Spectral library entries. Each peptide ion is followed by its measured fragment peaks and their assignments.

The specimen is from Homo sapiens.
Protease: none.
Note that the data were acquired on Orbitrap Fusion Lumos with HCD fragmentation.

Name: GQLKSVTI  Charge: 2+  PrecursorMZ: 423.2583
120.081	11	?
129.066	10	?
129.102	23	?
132.102	48	y1
136.076	11	?
140.144	12	?
143.118	23	?
165.066	21	?
166.159	20	?
169.061	27	b2-NH3
175.119	18	?
186.087	49	b2
187.144	10	?
193.061	10	?
201.124	39	?
229.118	13	?
231.098	100	?
233.150	36	y2
242.186	15	?
265.118	12	?
299.171	14	b3
398.240	9	?
410.749	16	?
416.251	10	internal KSVT
454.757	11	?
463.270	61	?
484.283	13	?
496.289	8	b5-H2O
514.300	10	b5
519.812	13	?
529.336	10	y5-H2O
547.346	17	y5
548.311	9	?
595.357	14	b6-H2O
613.367	18	b6
660.430	23	y6
696.405	12	b7-H2O
697.392	8	b7-NH3
714.415	12	b7
811.453	9	?
Confidence: very strong, 99%

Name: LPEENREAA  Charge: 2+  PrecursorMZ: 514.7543
129.102	1	?
152.057	1	?
161.092	1	y2
183.149	5	a2
199.108	4	internal PE-CO
211.144	4	b2
227.103	6	internal PE
340.187	2	b3
356.145	2	internal PEE
378.169	3	?
399.691	2	?
413.688	9	?
422.694	2	?
434.712	1	b7++
449.207	6	y8-H2O++
456.234	1	?
458.212	100	y8++
470.230	3	b8++
500.257	1	?
506.245	1	parent-NH3++
560.279	6	y5
671.310	1	y6-H2O
689.321	19	y6
729.317	1	?
800.352	3	y7-H2O
818.364	37	y7
826.369	1	?
915.417	30	y8
Confidence: very strong, 98%

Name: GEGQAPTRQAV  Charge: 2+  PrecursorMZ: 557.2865
129.066	4	?
129.102	3	?
138.055	5	?
141.066	6	?
159.076	11	a2
186.087	11	internal GQ
187.071	19	b2
187.108	5	?
189.124	3	y2
244.093	5	b3
257.124	4	internal GQA
258.108	3	?
261.119	7	?
297.119	5	internal EGQ-H2O
315.129	4	internal EGQ
332.156	4	?
336.195	7	y6++
372.151	5	b4
398.168	3	?
408.152	4	?
426.737	4	y8-H2O++
443.188	7	b5
497.930	13	?
498.266	9	?
519.263	13	?
519.598	10	?
519.930	3	?
554.303	4	internal PTRQA
654.361	5	y6-NH3
671.384	100	y6
677.297	6	?
742.421	48	y7
778.392	4	?
793.342	3	?
797.390	4	b8
862.362	4	?
880.374	3	?
910.474	3	y9-NH3
925.454	3	b9
927.503	12	y9
Confidence: very strong, 99%

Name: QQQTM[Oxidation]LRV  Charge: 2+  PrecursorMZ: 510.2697
129.066	10	?
129.102	4	?
136.076	5	?
146.092	6	?
195.077	3	?
211.119	4	?
212.103	9	?
239.114	9	b2-H2O
240.098	27	b2-NH3
257.124	8	b2
274.187	17	y2
350.193	4	?
351.130	4	?
368.156	10	b3-NH3
373.205	11	y6-H2O++
387.271	19	y3
419.730	10	?
437.236	5	y7-H2O++
443.215	4	b7-NH3++
451.193	5	?
451.729	19	b7++
460.752	10	?
469.210	4	?
469.264	66	?
470.309	6	y4-CH4SO
484.237	5	?
492.257	3	?
492.751	14	?
501.264	100	parent-H2O++
531.289	14	?
534.307	19	y4
571.356	14	y5-CH4SO
635.355	38	y5
682.390	5	?
699.421	22	?
746.389	9	y6-NH3
763.414	45	y6
786.412	6	?
788.426	5	?
891.471	4	y7
Confidence: very strong, 99%